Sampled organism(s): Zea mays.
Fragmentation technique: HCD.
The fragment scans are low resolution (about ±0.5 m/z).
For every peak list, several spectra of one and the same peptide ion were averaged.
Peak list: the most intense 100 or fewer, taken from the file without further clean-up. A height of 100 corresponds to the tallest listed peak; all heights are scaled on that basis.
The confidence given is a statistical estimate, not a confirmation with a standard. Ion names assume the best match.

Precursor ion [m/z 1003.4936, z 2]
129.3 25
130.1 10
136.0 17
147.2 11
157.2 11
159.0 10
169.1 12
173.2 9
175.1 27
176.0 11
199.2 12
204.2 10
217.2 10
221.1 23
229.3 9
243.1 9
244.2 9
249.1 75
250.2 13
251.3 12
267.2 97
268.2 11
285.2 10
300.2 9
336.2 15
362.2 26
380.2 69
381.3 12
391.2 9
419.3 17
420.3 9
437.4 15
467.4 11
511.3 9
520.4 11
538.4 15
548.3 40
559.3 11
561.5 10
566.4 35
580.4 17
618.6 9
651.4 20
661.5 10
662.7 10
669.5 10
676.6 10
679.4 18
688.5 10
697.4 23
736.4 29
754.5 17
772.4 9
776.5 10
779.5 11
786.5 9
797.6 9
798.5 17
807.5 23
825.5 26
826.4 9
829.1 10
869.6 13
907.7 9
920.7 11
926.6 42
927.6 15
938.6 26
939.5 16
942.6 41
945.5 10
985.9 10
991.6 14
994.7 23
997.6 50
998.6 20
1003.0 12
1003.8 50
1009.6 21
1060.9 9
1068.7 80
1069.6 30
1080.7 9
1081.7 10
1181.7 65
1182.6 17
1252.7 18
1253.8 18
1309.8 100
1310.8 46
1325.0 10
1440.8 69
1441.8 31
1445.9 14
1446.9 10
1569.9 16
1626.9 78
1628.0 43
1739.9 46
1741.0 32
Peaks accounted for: [(175.1, "y(1) +R"), (467.4, "y(3) +YE"), (580.4, "y(4) +L"), (651.4, "y(5) +A"), (798.5, "y(6) +F"), (869.6, "y(7) +A"), (926.6, "y(8) +G"), (997.6, "y(9) +A"), (1068.7, "y(10) +A"), (1181.7, "y(11) +L"), (1252.7, "y(12) +A"), (1309.8, "y(13) +G"), (1440.8, "y(14) +M"), (1569.9, "y(15) +E"), (1626.9, "y(16) +G"), (1739.9, "y(17) +L"), (267.2, "b(2) +EH"), (380.2, "b(3) +L"), (437.4, "b(4) +G"), (566.4, "b(5) +E"), (697.4, "b(6) +M"), (754.5, "b(7) +G"), (825.5, "b(8) +A"), (938.6, "b(9) +L"), (1009.6, "b(10) +A"), (1080.7, "b(11) +A"), (157.2, "y(1)-H2O"), (249.1, "b(2)-H2O"), (362.2, "b(3)-H2O"), (419.3, "b(4)-H2O"), (548.3, "b(5)-H2O"), (679.4, "b(6)-H2O"), (736.4, "b(7)-H2O"), (807.5, "b(8)-H2O"), (991.6, "b(10)-H2O"), (538.4, "a(5)"), (669.5, "a(6) or b(14)-H2O^2"), (994.7, "precursor-H2O^2"), (381.3, "b(3)+i"), (826.4, "b(8)+i"), (927.6, "y(8)+i"), (939.5, "b(9)+i"), (998.6, "y(9)+i"), (1069.6, "y(10)+i"), (1182.6, "y(11)+i"), (1253.8, "y(12)+i"), (1310.8, "y(13)+i"), (1441.8, "y(14)+i"), (1628.0, "y(16)+i"), (1741.0, "y(17)+i")]
Best hit: EHLGEMGALAAGAFALYER
Chance of being right: 99%
PTMs: none; Chemical formula: C89H136N24O27S; Theoretical neutral mass: 2004.9727 Da; Intensity explained: 72%; Order taken from the database: E1-H2, Y17-E18